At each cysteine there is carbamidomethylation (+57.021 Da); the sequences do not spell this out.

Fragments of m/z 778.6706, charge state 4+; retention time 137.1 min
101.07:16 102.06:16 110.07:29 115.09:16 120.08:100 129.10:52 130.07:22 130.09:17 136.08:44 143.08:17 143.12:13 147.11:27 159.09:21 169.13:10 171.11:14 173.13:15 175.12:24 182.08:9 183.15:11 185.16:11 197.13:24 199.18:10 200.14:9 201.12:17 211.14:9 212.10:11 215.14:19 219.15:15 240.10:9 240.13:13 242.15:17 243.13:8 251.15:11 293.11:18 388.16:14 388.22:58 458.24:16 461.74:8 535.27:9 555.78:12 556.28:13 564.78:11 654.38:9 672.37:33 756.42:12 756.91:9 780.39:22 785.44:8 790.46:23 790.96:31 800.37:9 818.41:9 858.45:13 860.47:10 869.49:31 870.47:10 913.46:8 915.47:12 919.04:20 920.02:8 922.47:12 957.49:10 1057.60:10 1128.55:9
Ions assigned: 147.11 = y1 +K; 388.22 = y4 +PGS; 672.37 = y7 +GNL; 785.44 = y8 +L; 790.46 = y15²⁺; 869.49 = y17²⁺ +GT; 919.04 = y18²⁺ +V; 957.49 = y27³⁺; 143.08 = b2 +AA; 242.15 = b3 +V; 800.37 = b8; 913.46 = b9 +I; 1128.55 = b11 +NT; 564.78 = b11²⁺; 129.10 = y1-H2O; 130.09 = y1-NH3; 555.78 = b11-H2O²⁺; 115.09 = a2; 102.06 = immonium E; 120.08 = immonium F; 556.28 = b11-H2O²⁺ iso1; 790.96 = y15²⁺ iso1
Candidate: AAVGEEKDINTFVGTPVEKLDLLGNLPGSK
Match confidence: 90%
Lower-ranked matches: none
Molecular formula: C138H227N35O46; Mass error: +1.1 ppm; Intensity explained: 47%; Species: Homo sapiens

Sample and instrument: Source organism: Homo sapiens. Protease: trypsin. Tandem mass spectra were obtained by HCD.